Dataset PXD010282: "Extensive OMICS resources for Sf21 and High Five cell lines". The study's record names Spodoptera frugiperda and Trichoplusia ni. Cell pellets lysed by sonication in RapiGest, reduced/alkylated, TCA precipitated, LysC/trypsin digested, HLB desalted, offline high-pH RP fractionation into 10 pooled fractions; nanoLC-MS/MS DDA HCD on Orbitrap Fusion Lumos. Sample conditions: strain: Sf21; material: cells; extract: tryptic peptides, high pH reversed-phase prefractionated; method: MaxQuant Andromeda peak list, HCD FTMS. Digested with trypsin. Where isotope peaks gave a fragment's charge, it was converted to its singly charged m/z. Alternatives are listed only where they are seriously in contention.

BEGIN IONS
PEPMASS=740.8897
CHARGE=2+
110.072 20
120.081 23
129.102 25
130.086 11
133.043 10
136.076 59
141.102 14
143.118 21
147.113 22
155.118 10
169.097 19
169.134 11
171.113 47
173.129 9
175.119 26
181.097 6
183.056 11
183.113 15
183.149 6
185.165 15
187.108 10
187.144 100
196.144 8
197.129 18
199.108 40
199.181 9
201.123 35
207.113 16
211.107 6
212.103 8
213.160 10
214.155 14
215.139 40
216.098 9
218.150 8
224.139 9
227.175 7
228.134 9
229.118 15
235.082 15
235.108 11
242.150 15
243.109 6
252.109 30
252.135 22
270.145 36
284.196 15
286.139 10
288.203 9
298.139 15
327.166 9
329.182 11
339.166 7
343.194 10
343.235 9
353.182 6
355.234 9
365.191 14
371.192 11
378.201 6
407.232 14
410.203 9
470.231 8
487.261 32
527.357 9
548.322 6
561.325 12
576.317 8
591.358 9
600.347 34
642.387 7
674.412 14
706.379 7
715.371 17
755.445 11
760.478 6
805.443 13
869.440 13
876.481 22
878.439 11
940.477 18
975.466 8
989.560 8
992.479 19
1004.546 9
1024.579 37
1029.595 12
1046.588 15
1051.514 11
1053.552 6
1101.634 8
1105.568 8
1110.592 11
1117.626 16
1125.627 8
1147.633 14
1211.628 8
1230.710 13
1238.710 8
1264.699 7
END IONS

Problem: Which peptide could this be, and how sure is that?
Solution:
  TPATGLAYDALM(+15.99)LK (near certain)

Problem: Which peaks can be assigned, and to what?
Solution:
m/z 147.11: y1
m/z 407.23: y3
m/z 591.36: y5
m/z 706.38: y6
m/z 869.44: y7
m/z 940.48: y8
m/z 1053.55: y9
m/z 1110.59: y10
m/z 1211.63: y11
m/z 199.11: b2
m/z 270.15: b3
m/z 371.19: b4
m/z 129.10: y1-18
m/z 130.09: y1-17
m/z 343.24: y3-64
m/z 527.36: y5-64
m/z 642.39: y6-64
m/z 805.44: y7-64
m/z 876.48: y8-64
m/z 989.56: y9-64
m/z 1046.59: y10-64
m/z 1147.63: y11-64
m/z 181.10: b2-18
m/z 252.14: b3-18
m/z 353.18: b4-18
m/z 410.20: b5-18
m/z 171.11: a2
m/z 242.15: a3
m/z 327.17: int PATG
m/z 136.08: Imm-Y

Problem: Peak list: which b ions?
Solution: b2, b3 and b4.